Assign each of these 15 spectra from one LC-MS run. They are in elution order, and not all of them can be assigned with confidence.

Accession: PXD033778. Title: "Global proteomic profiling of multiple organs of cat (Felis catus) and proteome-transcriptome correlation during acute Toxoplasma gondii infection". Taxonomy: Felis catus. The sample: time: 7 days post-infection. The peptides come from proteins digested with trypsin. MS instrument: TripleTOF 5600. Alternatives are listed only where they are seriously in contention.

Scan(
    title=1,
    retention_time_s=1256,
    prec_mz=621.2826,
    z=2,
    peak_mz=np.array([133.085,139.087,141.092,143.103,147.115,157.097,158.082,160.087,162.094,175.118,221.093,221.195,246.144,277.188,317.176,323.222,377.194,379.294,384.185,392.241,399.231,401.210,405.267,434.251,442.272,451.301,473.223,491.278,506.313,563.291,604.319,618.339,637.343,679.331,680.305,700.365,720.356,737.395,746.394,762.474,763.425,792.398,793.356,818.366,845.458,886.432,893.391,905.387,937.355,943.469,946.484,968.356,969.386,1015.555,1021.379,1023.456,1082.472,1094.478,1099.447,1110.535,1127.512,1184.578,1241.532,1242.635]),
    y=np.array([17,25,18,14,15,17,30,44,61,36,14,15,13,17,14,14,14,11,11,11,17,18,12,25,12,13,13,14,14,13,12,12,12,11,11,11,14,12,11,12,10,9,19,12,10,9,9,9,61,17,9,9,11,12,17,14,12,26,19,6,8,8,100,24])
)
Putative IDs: not identified

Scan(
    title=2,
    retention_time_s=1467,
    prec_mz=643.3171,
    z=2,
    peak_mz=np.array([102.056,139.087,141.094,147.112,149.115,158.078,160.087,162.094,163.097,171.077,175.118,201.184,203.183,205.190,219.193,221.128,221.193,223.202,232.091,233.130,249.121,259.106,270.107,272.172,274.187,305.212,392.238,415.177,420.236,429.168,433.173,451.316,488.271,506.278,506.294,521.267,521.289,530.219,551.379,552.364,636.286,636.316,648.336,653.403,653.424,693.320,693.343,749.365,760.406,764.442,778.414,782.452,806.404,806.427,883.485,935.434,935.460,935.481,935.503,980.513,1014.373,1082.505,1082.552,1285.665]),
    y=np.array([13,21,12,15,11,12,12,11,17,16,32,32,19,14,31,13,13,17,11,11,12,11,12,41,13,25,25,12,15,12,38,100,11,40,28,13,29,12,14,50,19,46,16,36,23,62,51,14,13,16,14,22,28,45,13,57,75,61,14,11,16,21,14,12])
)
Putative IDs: not identified

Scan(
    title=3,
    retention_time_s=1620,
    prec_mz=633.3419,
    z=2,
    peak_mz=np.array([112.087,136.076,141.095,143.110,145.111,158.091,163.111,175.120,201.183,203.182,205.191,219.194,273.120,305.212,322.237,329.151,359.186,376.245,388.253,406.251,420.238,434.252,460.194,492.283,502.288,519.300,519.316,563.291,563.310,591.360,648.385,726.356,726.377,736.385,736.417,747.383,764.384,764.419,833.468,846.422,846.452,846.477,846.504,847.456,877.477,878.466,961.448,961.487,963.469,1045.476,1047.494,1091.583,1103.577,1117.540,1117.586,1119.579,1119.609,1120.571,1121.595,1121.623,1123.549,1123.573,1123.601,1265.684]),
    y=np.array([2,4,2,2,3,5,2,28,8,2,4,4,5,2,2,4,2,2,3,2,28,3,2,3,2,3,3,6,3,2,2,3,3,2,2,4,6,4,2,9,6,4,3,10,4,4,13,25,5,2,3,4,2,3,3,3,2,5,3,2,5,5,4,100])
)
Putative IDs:
#1 (itraq8)-DVNMLVDR, probability 0.60
Assigned peaks: 112.087: Imm-R-NH3; 158.091: y1-NH3; 175.120: y1; 273.120: y2-NH3; 305.212: cleaved tag; 420.238: b1; 519.316: b2; 747.383: y6; 764.384: b4; 846.452: y7; 877.477: b5; 1091.583: b7; 1265.684: precursor

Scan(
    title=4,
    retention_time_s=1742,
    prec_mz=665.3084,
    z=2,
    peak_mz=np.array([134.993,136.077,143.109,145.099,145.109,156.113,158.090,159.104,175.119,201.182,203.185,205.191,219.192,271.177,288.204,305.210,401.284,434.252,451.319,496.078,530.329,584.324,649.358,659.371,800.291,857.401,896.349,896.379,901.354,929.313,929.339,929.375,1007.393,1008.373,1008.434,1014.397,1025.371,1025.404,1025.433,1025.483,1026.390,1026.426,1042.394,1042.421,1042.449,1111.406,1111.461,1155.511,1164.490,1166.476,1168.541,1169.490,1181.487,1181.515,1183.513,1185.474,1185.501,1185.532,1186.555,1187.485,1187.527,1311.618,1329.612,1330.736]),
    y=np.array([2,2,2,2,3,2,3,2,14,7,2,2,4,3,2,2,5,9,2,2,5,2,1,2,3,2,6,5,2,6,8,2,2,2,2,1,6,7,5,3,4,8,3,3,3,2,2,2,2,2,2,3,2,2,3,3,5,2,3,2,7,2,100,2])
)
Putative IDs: no peptide assigned

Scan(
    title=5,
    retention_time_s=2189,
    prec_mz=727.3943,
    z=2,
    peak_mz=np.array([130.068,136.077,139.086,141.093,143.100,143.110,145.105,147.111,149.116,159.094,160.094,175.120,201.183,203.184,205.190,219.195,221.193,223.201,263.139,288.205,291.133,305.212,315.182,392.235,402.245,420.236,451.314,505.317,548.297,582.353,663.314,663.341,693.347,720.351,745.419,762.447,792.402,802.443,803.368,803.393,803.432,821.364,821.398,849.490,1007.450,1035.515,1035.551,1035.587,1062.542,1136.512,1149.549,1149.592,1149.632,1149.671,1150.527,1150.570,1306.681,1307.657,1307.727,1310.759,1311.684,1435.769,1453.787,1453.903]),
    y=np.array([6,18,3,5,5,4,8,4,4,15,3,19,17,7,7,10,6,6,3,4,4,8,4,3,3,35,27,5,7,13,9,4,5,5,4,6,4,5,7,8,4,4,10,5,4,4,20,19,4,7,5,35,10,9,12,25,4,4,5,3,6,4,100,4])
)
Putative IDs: unknown

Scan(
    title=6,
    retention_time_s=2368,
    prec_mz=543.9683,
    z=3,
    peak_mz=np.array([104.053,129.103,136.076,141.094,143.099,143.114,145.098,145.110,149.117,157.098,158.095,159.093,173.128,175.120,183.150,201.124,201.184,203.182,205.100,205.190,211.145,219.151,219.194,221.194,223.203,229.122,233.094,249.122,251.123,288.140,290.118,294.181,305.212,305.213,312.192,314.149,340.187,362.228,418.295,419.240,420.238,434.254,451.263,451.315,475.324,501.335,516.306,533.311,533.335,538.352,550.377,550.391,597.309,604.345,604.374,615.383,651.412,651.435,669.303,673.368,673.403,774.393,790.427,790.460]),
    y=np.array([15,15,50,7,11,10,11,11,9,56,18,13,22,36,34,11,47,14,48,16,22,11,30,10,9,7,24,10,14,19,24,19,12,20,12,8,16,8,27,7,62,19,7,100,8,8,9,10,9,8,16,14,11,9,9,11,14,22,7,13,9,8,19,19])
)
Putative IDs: unassigned

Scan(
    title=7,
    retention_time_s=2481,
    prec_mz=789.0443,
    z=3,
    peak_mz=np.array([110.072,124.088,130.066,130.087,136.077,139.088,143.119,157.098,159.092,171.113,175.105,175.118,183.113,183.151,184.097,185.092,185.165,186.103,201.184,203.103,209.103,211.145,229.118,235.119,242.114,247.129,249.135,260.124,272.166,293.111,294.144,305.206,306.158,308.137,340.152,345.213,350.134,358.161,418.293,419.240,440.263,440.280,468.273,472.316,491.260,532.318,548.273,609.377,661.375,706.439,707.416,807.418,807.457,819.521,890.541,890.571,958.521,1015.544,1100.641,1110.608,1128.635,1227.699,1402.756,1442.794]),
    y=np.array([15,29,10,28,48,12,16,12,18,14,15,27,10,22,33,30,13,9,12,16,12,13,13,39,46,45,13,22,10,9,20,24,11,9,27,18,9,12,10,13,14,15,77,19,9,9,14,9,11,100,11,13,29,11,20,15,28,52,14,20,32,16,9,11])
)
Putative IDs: unknown

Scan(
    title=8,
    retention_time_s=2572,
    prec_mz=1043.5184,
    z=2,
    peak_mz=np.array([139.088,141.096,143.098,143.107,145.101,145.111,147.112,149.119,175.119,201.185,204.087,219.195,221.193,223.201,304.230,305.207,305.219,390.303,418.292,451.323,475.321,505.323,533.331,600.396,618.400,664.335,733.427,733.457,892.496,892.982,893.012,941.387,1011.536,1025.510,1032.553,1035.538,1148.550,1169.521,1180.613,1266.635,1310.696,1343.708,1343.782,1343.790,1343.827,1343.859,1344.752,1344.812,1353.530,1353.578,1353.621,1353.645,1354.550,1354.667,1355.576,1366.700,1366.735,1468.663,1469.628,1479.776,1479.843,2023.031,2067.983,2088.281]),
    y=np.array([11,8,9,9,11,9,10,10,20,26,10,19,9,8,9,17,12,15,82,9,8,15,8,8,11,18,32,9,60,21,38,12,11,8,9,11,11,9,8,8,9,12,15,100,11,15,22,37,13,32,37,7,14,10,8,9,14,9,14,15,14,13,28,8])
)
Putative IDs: unassigned

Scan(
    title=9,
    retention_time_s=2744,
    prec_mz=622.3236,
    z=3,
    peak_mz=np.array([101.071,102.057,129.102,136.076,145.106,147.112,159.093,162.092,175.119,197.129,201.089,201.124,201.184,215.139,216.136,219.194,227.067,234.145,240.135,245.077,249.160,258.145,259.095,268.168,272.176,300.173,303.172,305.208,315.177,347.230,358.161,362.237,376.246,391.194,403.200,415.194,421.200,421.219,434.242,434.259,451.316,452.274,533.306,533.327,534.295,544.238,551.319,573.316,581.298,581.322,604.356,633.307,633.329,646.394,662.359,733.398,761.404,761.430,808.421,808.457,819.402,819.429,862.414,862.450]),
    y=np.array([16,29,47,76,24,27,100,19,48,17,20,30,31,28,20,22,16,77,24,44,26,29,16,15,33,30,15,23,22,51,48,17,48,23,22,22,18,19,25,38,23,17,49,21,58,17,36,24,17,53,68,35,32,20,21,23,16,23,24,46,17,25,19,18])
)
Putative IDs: none found

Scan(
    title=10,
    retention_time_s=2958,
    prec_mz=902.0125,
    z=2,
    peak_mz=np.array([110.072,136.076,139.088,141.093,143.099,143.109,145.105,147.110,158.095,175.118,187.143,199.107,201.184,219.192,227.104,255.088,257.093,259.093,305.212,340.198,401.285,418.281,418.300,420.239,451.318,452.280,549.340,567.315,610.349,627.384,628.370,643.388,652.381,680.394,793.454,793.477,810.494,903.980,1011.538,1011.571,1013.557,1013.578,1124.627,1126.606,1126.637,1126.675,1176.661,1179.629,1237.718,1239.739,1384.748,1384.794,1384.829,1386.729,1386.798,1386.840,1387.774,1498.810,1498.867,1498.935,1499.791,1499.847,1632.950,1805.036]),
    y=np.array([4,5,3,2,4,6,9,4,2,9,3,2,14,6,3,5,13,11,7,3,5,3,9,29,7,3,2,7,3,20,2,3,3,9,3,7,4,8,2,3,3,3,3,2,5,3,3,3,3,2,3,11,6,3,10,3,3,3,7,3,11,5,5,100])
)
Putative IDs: unassigned

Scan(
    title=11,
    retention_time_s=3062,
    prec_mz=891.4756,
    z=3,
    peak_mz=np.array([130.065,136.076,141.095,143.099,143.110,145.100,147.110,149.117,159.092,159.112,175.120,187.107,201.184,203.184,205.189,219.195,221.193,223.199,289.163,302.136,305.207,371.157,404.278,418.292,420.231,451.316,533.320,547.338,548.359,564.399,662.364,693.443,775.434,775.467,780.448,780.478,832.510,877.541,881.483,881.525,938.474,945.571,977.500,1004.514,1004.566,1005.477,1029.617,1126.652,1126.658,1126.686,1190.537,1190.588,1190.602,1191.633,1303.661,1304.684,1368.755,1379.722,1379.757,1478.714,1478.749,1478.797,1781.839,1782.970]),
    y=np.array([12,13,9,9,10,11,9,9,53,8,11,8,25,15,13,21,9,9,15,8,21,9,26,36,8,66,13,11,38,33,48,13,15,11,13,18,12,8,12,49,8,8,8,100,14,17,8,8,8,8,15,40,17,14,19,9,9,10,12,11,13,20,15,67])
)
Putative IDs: unidentified

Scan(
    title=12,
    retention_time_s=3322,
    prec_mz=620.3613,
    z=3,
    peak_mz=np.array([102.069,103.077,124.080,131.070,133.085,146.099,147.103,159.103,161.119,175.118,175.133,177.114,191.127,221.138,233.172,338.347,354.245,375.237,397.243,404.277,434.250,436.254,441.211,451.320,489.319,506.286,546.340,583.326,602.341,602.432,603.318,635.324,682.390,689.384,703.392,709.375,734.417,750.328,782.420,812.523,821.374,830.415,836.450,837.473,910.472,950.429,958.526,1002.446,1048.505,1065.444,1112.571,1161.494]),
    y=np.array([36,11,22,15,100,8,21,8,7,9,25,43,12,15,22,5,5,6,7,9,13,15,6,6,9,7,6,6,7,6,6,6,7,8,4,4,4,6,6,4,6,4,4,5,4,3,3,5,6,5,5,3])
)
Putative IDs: no confident match

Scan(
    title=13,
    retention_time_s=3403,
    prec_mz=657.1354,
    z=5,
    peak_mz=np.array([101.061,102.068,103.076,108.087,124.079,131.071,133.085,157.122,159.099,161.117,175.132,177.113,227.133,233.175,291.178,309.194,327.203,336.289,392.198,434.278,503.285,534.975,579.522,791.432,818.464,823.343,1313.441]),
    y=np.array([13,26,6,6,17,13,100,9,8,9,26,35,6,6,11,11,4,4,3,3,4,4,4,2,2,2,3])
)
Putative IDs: not identified

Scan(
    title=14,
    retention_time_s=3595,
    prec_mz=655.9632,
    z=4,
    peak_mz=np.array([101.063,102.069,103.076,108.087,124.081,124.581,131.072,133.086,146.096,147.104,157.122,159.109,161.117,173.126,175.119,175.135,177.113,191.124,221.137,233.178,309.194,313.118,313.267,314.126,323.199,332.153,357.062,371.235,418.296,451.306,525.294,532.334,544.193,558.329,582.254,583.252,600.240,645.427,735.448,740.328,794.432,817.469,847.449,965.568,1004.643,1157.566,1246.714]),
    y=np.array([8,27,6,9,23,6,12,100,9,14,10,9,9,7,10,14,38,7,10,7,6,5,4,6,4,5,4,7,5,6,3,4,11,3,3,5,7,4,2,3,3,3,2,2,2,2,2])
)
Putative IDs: unknown

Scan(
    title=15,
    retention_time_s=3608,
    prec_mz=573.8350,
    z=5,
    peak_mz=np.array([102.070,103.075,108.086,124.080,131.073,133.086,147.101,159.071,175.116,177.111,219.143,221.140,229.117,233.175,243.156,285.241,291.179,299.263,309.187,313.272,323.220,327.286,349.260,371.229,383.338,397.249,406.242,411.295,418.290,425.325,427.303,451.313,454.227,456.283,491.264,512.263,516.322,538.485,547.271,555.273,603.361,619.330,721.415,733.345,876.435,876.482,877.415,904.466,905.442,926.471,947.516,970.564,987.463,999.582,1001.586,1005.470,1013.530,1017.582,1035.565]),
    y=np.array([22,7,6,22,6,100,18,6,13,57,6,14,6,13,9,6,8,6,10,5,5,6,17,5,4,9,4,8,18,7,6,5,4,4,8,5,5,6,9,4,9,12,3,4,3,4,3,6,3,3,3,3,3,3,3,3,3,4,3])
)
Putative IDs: no confident match